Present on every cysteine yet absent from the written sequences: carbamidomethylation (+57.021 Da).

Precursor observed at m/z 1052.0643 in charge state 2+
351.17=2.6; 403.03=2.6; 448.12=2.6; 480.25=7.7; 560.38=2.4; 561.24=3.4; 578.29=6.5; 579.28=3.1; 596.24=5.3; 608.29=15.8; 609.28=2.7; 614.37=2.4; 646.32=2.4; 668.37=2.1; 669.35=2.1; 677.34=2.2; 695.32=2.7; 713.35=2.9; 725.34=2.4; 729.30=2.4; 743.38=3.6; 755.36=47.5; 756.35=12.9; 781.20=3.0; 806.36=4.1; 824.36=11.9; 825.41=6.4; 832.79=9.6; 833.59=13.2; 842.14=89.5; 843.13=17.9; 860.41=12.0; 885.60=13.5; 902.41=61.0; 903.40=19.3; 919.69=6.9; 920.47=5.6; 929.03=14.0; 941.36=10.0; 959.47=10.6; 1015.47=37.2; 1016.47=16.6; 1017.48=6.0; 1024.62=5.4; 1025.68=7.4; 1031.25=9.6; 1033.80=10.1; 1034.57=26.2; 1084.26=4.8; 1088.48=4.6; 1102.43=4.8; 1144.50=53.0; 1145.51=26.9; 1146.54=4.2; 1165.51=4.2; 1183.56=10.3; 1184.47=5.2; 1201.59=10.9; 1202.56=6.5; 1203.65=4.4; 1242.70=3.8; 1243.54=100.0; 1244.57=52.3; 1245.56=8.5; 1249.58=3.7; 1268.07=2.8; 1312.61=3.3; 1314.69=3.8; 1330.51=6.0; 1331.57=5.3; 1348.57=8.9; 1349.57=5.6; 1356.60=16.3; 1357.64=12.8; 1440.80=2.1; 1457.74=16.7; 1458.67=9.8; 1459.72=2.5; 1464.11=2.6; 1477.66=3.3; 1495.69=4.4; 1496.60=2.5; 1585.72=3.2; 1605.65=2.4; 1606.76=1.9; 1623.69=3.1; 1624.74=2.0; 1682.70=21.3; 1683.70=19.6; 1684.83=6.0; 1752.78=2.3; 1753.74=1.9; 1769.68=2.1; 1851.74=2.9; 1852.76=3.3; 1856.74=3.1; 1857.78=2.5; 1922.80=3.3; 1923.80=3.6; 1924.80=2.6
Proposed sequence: FVSSPQTIVELFFQEVAR[Label:13C(6)]
Posterior probability: 99%
Mods: a heavy SILAC label on R18
Calculated mass: 2102.1144 Da
Share of listed intensity explained: 73%
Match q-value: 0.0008
From protein: Nuclear pore complex protein Nup160 (NUP160, Q12769)
Residues: 815-832
Organism: Homo sapiens
Residues the ladder does not order: F1-V2, V16-A17
Fragment assignments: y10 at 1243.54 | y14²⁺ at 842.14 | y7 at 902.41 | y9 at 1144.50 | y10 isotope at 1244.57 | y6 at 755.36 | y8 at 1015.47 | y9 isotope at 1145.51 | y14 at 1682.70 | y14 isotope at 1683.70 | y7 isotope at 903.40 | y12 at 1457.74 | y8 isotope at 1016.47 | y11 at 1356.60 | y5 at 608.29 | y16²⁺ at 929.03 | y15²⁺ at 885.60 | y6 isotope at 756.35 | y11 isotope at 1357.64 | b8 at 860.41 | b11 at 1201.59 | b9 at 959.47 | b11-H2O at 1183.56 | b9-H2O at 941.36 | y12 isotope at 1458.67 | b12 at 1348.57 | y4 at 480.25 | b11 isotope at 1202.56 | b12 isotope at 1349.57 | b10 at 1088.48 | b13 at 1495.69 | b17 isotope at 1923.80 | b13-H2O at 1477.66 | b17 at 1922.80 | y13 at 1585.72 | b14 at 1623.69 | y5 isotope at 609.28 | y3 at 351.17 | b13 isotope at 1496.60 | b6 at 646.32 | b15 at 1752.78 | y12-NH3 at 1440.80 | b14 isotope at 1624.74 | b15 isotope at 1753.74

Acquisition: Sample origin: Homo sapiens. Recorded for this sample: strain: 293T; material: cell lysate; extract: streptavidin affinity purification. Digestion: trypsin. The data come from LTQ Orbitrap Velos. Fragment tolerance: 0.5 m/z.